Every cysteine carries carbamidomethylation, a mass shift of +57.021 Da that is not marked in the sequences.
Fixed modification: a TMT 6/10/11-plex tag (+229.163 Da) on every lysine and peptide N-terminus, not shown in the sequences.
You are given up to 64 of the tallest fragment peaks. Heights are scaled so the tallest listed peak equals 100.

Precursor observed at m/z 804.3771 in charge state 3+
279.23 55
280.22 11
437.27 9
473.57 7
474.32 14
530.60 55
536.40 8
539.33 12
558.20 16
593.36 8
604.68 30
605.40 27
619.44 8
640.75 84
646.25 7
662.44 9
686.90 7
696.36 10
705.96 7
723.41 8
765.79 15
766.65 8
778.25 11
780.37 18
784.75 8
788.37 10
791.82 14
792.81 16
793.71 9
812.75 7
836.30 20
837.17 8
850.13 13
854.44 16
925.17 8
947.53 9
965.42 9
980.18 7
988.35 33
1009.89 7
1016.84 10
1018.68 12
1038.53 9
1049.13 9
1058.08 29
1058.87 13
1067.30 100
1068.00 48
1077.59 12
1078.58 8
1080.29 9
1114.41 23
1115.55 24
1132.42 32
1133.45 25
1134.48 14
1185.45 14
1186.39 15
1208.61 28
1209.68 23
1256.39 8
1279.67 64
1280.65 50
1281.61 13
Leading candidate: LGDFGSASIMAPANS[Phospho]FVGTPY
Posterior probability: 80%
Lower-ranked matches: LGDFGSASIMAPANSFVGT[Phospho]PY, probability 10%
The peaks do not settle the modification site.
From protein: Serine/threonine-protein kinase TAO2 (Taok2, Q6ZQ29) | Protein positions: 167-187 | Protein's organism: Mus musculus | Observed mass: 2410.109 Da
Peak assignments under the best match:
279.23 55 y2
280.22 11 ?
437.27 9 y4
473.57 7 ?
474.32 14 ?
530.60 55 ?
536.40 8 y5
539.33 12 ?
558.20 16 ?
593.36 8 ?
604.68 30 b10^2+
605.40 27 ?
619.44 8 ?
640.75 84 b11^2+
646.25 7 ?
662.44 9 b4
686.90 7 ?
696.36 10 ?
705.96 7 ?
723.41 8 ?
765.79 15 ?
766.65 8 ?
778.25 11 ?
780.37 18 ?
784.75 8 ?
788.37 10 b6-H2O
791.82 14 ?
792.81 16 ?
793.71 9 ?
812.75 7 ?
836.30 20 ?
837.17 8 ?
850.13 13 y7
854.44 16 ?
925.17 8 ?
947.53 9 ?
965.42 9 ?
980.18 7 ?
988.35 33 b17^2+
1009.89 7 ?
1016.84 10 b18^2+
1018.68 12 ?
1038.53 9 ?
1049.13 9 ?
1058.08 29 b19-H2O^2+
1058.87 13 ?
1067.30 100 b19^2+
1068.00 48 ?
1077.59 12 b9
1078.58 8 b9 M+1
1080.29 9 ?
1114.41 23 ?
1115.55 24 b20^2+
1132.42 32 y10
1133.45 25 y10 M+1
1134.48 14 ?
1185.45 14 ?
1186.39 15 ?
1208.61 28 b10
1209.68 23 b10 M+1
1256.39 8 ?
1279.67 64 b11
1280.65 50 b11 M+1
1281.61 13 ?

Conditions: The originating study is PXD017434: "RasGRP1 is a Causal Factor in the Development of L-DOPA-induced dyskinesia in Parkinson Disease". Sample species: Mus musculus. Conditions of this sample: material: striatum; treatment: L-DOPA; extract: phosphopeptide enrichment (Fe-NTA). Proteins were proteolysed with trypsin. The fragmentation method was CID, and the measurements were made on Orbitrap Fusion. The fragment scans are low resolution (about ±0.5 m/z).